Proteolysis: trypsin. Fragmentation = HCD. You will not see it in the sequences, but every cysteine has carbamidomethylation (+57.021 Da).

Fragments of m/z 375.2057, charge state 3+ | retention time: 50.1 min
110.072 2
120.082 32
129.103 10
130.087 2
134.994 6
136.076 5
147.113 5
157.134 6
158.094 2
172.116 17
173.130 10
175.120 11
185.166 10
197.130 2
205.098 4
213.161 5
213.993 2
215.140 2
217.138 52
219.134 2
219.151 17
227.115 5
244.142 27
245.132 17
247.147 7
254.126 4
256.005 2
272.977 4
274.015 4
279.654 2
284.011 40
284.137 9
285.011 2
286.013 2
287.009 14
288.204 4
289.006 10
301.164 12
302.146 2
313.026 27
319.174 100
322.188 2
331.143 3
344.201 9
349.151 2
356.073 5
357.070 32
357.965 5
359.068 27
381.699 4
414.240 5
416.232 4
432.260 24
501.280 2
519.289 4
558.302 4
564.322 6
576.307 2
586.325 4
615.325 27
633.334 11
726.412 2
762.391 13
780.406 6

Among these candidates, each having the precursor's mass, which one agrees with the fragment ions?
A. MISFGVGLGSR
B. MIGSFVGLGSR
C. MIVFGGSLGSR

MIVFGGSLGSR (C).

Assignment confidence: 99%
Fragment matches: immonium F at 120.082; y1-NH3 at 158.094; y1 at 175.120; int. IV-CO at 185.166; int. FG at 205.098; int. IV at 213.161; a2 at 217.138; int. VF-CO at 219.151; y2-H2O at 244.142; b2 at 245.132; int. VF at 247.147; y6-H2O++ at 279.654; y3-H2O at 301.164; y3-NH3 at 302.146; y3 at 319.174; b3 at 344.201; int. FGGS at 349.151; y8-H2O++ at 381.699; y4-H2O at 414.240; y4 at 432.260; y5-H2O at 501.280; y5 at 519.289; y6-H2O at 558.302; y6 at 576.307; y7-H2O at 615.325; y7 at 633.334; y8-H2O at 762.391; y8 at 780.406